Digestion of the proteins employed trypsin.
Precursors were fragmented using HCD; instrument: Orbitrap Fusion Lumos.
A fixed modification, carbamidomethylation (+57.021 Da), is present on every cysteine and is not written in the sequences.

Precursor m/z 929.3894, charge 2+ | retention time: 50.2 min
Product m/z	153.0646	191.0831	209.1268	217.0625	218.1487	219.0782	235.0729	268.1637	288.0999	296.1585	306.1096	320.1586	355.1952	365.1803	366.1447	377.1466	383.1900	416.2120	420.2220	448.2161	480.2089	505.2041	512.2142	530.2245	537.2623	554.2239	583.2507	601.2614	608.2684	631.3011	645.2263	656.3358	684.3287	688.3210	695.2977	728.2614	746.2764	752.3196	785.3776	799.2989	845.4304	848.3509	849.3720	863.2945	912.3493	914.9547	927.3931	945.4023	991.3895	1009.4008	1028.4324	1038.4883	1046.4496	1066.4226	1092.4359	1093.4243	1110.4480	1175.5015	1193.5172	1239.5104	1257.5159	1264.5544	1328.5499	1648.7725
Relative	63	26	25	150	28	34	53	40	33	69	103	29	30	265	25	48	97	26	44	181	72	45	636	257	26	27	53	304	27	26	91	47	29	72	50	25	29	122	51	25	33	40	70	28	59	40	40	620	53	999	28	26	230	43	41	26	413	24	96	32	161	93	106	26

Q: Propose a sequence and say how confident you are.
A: (pyro)-QLASM(ox)AFTPCGSQDM(ox)AK, probability 99%

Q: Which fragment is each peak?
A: y2+ (218.1487); y3+ (365.1803); y4+ (480.2089); y5+ (608.2684); y6+ (695.2977); y7+ (752.3196); y8+ (912.3493); y9+ (1009.4008); y9++ (505.2041); y10+ (1110.4480); y11+ (1257.5159); y12+ (1328.5499); b3+ (296.1585); b4+ (383.1900); b5+ (530.2245); b6+ (601.2614); b8+ (849.3720); y4-CH4SO+ (416.2120); y6-CH4SO+ (631.3011); y7-CH4SO+ (688.3210); y8-CH4SO+ (848.3509); y9-CH4SO+ (945.4023); y9-H2O+ (991.3895); y10-CH4SO+ (1046.4496); y10-H2O+ (1092.4359); y10-NH3+ (1093.4243); y11-CH4SO+ (1193.5172); y11-H2O+ (1239.5104); y12-CH4SO+ (1264.5544); b5-H2O+ (512.2142); b6-CH4SO+ (537.2623); b6-H2O+ (583.2507); b7-CH4SO+ (684.3287); b8-CH4SO+ (785.3776); a3+ (268.1637); a4+ (355.1952); internal M(ox)A-CO (191.0831); internal SM(ox)-H2O (217.0625); internal M(ox)A (219.0782); internal SM(ox) (235.0729); internal ASM(ox)-H2O (288.0999); internal ASM(ox) (306.1096); internal AFT (320.1586); internal M(ox)AF (366.1447); internal ASM(ox)A (377.1466); internal PCGSQD (645.2263)

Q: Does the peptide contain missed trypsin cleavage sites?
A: Missed sites: 0.

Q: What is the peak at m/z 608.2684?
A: That peak, m/z 608.2684, is y5+: the last 5 residues (QDMAK), charge 1+.

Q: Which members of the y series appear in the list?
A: y2, y3, y4, y5, y6, y7, y8, y9, y10, y11 and y12.